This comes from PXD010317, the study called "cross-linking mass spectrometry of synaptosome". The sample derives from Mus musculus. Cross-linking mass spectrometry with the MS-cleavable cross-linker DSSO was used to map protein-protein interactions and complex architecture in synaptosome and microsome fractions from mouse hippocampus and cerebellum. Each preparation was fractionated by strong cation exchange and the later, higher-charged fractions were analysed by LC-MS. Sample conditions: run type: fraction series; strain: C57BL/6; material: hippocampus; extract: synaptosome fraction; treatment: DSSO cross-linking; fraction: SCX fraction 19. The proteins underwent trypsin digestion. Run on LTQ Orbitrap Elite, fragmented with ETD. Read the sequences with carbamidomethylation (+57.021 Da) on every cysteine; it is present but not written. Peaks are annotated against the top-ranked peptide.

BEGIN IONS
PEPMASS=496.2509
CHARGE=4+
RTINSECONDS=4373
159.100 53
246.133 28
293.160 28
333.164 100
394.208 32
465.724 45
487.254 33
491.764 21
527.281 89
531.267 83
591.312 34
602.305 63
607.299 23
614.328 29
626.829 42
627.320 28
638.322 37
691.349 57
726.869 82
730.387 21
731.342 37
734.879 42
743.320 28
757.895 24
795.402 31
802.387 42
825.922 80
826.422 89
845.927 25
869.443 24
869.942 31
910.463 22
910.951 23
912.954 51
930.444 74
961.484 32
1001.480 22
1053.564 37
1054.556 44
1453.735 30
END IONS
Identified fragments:
z1 +R 159.10
z2 +S 246.13
z3 +S 333.16
z9^2 491.76
z10 +A 1053.56
z10^2 527.28
z11^2 +Q 591.31
z12^2 +A 626.83
z13^2 +E 691.35
z14^2 +A 726.87
z15^2 +H 795.40
z16^2 +T 845.93
c2 +FQ 293.16
c3 +T 394.21
c4 +H 531.27
c5 +A 602.31
c6 +E 731.34
c7 +A 802.39
c8 +Q 930.44
c8^2 465.72
c9 +A 1001.48
c15^2 825.92
c16^2 +S 869.44
c17^2 +S 912.95
z14+H 1453.74
c15^2 isotope 826.42
c16^2 isotope 869.94
Call: FQTHAEAQAAINTLHSSR (99%)
PTMs: none
Chemical formula: C84H132N28O28
Calculated mass: 1980.9766 Da
Precursor mass error: -1.1 ppm
Cleavages seen: 11 of 17
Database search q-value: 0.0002
Protein match: CUGBP Elav-like family member 3 (Celf3, Q8CIN6)
Position in protein: 141-158
Organism: Mus musculus
Observed mass: 1980.974 Da
Residues whose order the peaks leave open: F1-Q2, A10-H15